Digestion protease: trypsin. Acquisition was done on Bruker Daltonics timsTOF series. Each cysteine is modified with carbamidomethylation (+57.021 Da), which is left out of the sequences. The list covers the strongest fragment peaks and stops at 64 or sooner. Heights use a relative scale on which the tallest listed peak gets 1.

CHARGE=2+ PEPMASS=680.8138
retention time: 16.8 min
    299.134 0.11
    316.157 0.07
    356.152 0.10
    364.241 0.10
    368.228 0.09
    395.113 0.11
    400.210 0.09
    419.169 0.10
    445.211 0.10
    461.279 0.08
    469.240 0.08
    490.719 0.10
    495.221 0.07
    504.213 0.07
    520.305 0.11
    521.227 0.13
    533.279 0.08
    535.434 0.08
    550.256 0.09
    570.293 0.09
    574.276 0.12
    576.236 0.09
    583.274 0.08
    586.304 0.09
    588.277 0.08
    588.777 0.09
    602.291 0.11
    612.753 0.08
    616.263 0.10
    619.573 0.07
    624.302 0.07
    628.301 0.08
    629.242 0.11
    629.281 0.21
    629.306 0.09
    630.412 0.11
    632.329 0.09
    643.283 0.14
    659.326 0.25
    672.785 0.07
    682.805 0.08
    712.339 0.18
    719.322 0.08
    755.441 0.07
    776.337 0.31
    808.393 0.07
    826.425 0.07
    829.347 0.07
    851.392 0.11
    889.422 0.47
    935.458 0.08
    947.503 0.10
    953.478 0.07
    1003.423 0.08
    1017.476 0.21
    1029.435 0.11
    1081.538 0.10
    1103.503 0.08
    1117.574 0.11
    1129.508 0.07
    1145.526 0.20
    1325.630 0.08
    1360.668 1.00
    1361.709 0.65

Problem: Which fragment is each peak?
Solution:
m/z 629.306: y5+
m/z 776.337: y6+
m/z 889.422: y7+
m/z 445.211: y7++
m/z 1017.476: y8+
m/z 1145.526: y9+
m/z 712.339: y6-CH4SO+
m/z 953.478: y8-CH4SO+
m/z 1081.538: y9-CH4SO+
m/z 628.301: y10-H2O++
m/z 316.157: a3+

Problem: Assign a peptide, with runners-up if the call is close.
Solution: SQQQLM[+15.9949]ETSHR
Assignment confidence: near certain, 99%
Other possibilities: none found

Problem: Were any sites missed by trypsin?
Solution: There are none.

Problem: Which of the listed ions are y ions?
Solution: y5, y6, y7, y8 and y9.